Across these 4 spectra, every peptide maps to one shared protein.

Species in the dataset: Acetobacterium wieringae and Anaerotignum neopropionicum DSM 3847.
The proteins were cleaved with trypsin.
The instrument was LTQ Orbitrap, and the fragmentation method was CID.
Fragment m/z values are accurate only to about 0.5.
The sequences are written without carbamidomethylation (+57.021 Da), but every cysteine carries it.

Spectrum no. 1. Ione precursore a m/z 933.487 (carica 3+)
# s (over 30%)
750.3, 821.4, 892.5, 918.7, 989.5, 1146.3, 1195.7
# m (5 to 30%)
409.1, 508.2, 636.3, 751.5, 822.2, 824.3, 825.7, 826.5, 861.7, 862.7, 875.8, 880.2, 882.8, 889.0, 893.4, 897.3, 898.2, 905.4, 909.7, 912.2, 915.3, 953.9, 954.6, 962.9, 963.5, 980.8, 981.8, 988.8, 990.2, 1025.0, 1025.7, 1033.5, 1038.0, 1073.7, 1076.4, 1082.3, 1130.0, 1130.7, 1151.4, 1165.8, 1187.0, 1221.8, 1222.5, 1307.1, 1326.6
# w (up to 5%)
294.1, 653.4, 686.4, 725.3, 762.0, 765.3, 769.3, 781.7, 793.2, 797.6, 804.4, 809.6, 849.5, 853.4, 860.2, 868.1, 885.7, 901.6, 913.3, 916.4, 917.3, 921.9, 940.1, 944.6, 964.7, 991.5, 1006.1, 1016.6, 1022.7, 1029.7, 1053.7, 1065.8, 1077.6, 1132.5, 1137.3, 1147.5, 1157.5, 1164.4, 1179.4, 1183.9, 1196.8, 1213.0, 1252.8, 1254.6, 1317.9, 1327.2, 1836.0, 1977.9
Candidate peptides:
#1 NAGLLAIANALEENKEALAAANQVDM[+15.9949]K [99%]
What each peak is: 1195.7 b24^2, 989.5 b20^2, 821.4 y7, 892.5 y8, 750.3 y6, 1146.3 b23^2, 918.7 b18^2, 1025.0 b21^2, 861.7 b17^2, 963.5 y9, 953.9 b19^2, 1222.5 y23^2, 1326.6 b26^2, 1165.8 y22^2, 880.2 y16-H2O^2, 409.1 y3, 980.8 b20-H2O^2 or y18^2, 826.5 b16^2, 1038.0 y19^2, 1187.0 b24-H2O^2 or b24-NH3^2, 1076.4 y10, 1073.7 y20^2, 909.7 b18-H2O^2 or b10, 1307.1 y25^2, 1082.3 b22^2, 893.4 y8 isotope, 636.3 y5, 889.0 y16^2, 1130.0 y21^2, 508.2 y4, 751.5 y6 isotope, 653.4 b7, 1022.7 b11, 804.4 y7-NH3, 1836.0 b18, 294.1 y2, 964.7 y9 isotope, 762.0 b15^2

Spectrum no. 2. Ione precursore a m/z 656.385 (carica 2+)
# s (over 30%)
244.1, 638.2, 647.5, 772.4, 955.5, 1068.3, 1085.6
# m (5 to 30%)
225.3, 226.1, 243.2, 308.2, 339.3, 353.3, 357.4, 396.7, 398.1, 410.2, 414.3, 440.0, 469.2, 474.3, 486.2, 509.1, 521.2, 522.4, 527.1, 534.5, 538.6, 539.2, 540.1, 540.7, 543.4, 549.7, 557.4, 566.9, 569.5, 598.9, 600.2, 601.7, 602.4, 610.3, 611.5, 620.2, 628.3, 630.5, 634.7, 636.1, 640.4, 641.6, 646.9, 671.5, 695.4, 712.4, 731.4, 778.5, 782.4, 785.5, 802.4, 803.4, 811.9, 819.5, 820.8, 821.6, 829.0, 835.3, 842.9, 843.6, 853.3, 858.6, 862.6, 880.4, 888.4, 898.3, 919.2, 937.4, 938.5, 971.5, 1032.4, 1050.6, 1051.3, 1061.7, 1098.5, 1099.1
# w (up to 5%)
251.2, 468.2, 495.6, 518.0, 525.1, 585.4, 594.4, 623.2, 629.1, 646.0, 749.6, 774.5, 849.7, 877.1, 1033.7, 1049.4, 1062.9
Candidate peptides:
#1 IINQATASVGLPK [99%]
What each peak is: 647.5 precursor-H2O^2, 772.4 y8, 955.5 b10, 244.1 y2, 1085.6 y11, 843.6 y9, 600.2 y6, 671.5 y7, 1050.6 b11-H2O, 414.3 y4, 357.4 y3, 543.4 y11^2, 971.5 y10, 469.2 b4, 898.3 b9, 937.4 b10-H2O, 695.4 b7-NH3, 226.1 y2-H2O, 782.4 b8-NH3, 339.3 y3-H2O, 712.4 b7

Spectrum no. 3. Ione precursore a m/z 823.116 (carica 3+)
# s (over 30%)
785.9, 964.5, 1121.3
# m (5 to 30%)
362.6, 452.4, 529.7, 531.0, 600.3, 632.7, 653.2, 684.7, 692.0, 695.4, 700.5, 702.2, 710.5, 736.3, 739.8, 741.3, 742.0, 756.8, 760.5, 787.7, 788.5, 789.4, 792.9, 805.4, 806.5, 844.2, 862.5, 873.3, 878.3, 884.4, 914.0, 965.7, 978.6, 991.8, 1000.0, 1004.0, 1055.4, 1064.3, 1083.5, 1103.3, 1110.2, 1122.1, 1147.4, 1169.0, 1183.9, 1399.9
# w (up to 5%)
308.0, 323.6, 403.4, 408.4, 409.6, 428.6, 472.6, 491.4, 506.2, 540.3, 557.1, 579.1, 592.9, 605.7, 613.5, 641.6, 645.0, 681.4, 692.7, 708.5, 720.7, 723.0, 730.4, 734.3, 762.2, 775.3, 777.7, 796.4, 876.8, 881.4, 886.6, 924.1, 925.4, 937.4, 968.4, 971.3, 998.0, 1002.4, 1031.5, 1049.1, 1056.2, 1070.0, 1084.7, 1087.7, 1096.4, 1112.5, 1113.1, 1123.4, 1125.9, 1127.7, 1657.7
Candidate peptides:
#1 IINQATASVGLPKDWLQNLETR [99%]
What each peak is: 1121.3 y20^2, 964.5 y17^2, 785.9 y13^2 or y21^3, 700.5 y11^2, 1000.0 y18^2, 914.0 y16^2, 1055.4 y19-H2O^2 or y19-NH3^2, 760.5 y6, 1064.3 y19^2, 878.3 y15^2, 789.4 b15-NH3^2 or b15-H2O^2, 695.4 b7-NH3, 873.3 y7, 1399.9 y11, 540.3 b5, 881.4 b9-NH3

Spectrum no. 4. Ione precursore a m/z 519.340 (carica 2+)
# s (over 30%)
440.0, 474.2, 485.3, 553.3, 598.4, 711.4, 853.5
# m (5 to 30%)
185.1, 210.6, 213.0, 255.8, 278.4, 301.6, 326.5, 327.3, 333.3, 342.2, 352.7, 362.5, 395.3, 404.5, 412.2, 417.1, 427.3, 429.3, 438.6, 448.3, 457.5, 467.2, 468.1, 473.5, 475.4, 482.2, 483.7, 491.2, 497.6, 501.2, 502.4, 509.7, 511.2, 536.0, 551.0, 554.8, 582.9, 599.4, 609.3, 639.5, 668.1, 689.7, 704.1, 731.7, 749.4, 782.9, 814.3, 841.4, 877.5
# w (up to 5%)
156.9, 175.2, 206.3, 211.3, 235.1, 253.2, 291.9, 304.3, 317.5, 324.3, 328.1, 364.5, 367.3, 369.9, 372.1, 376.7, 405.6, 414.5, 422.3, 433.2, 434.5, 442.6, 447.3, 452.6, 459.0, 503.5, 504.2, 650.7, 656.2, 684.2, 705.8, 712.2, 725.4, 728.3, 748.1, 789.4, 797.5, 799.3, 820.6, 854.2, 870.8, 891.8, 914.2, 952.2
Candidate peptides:
#1 IAAALLPQLK [99%]
What each peak is: 485.3 y4, 711.4 y6, 853.5 y8, 553.3 b6, 598.4 y5, 440.0 b5, 427.3 y8^2, 599.4 y5 isotope, 412.2 a5, 327.3 b4, 185.1 b2, 712.2 y6 isotope, 422.3 b5-H2O

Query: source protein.
Gamma-glutamyl phosphate reductase (proA, A0ABY6HGQ0, Acetobacterium wieringae).

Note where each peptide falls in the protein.
NAGLLAIANALEENKEALAAANQVDMK (26-52), IINQATASVGLPK (159-171), IINQATASVGLPKDWLQNLETR (159-180), IAAALLPQLK (264-273).

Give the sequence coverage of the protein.
Of 431 residues, they cover 59 (14%).